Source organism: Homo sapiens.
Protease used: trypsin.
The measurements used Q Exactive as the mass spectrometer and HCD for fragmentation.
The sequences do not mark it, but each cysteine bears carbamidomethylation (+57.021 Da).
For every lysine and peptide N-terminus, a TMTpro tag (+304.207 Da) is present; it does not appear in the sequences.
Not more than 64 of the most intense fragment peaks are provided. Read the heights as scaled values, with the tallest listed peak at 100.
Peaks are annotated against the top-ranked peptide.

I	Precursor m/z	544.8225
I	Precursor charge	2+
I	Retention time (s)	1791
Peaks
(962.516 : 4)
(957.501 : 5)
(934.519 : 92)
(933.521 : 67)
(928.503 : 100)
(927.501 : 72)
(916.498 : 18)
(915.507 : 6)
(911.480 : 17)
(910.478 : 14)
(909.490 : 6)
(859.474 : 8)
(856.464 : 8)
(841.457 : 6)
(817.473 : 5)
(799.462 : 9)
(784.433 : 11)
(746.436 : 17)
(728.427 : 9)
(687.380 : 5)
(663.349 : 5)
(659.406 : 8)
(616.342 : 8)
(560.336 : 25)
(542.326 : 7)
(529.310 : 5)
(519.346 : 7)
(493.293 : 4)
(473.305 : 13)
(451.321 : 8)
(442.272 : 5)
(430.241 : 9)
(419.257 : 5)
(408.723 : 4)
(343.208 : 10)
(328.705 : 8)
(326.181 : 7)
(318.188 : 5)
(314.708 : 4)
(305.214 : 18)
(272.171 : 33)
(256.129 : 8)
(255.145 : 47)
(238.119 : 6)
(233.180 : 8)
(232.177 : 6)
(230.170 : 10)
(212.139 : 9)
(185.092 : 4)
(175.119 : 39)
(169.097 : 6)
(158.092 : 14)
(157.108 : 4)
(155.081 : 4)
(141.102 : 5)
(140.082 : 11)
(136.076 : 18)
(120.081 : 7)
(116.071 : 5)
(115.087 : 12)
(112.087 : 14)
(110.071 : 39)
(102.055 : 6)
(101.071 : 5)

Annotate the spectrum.
y1 at 175.119; y2 at 272.171; y3 at 343.208; y4 at 430.241; y5 at 529.310; y6 at 616.342; y7 at 687.380; b2 at 473.305; b3 at 560.336; b4 at 659.406; b5 at 746.436; b6 at 817.473; y1-H2O at 157.108; y1-NH3 at 158.092; y2-NH3 at 255.145; y3-NH3 at 326.181; b3-H2O at 542.326; b5-H2O at 728.427; b6-H2O at 799.462; internal SAP-H2O at 238.119; internal SAP at 256.129; R-NH3 immonium at 112.087; intact tag at 305.214

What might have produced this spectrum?
PASVSAPR
Estimated confidence: 0.99
Next best: none close

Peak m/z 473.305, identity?
m/z 473.305 is labelled b2, which refers to the first 2 residues (PA), charge 1+.

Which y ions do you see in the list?
y1, y2, y3, y4, y5, y6 and y7.

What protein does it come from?
General transcription factor IIF subunit 2 (GTF2F2, P13984), residues 72 to 79.